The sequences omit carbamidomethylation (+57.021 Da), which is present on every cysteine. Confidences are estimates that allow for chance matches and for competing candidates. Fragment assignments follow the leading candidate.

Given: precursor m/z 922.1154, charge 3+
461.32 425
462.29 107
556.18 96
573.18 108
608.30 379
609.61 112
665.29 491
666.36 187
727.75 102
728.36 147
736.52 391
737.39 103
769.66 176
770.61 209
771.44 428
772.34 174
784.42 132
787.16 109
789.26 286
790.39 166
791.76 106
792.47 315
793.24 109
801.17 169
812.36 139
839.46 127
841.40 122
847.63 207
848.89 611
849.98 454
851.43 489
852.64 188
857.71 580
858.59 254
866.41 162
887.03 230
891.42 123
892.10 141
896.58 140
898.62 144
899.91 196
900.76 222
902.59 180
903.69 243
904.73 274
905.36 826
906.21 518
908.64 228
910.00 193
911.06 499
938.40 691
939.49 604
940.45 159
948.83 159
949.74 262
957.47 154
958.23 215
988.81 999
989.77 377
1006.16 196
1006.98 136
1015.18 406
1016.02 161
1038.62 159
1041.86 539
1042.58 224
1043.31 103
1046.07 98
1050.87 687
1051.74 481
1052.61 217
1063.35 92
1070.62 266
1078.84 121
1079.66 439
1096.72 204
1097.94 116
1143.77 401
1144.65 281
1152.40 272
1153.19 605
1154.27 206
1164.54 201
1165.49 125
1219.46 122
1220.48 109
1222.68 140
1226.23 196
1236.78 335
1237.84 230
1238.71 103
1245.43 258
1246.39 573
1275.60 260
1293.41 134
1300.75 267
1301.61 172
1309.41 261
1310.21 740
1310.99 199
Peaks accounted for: 461.32 (y3), 608.30 (y4), 665.29 (y5), 851.43 (y7), 938.40 (y8), 1164.54 (y10), 988.81 (y17(2+)), 1046.07 (y18(2+)), 1096.72 (y19(2+)), 573.18 (b5), 789.26 (b7), 801.17 (b14(2+)), 857.71 (b15(2+)), 957.47 (b17(2+)), 1015.18 (b18(2+)), 1050.87 (b19(2+)), 736.52 (y6 or b13(2+)), 1143.77 (b21-H2O(2+) or b10), 462.29 (y3 M+1), 666.36 (y5 M+1), 790.39 (b7 M+1), 1165.49 (y10 M+1)
Suggested sequence: QSVEETDPKETNIELISDAGFWQK (very strong)
PTMs: none | Theoretical neutral mass: 2763.3239 Da | Explained intensity: 29% | Cleavages seen: 11 of 23 | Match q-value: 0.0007 | Neutral mass: 2763.324 Da | Residues the ladder does not order: Q1-E5, P8-E14, W22-K24

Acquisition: Digestion was done with trypsin. Data acquired on LTQ Orbitrap. Fragment masses are of low resolution, good to about 0.5 m/z.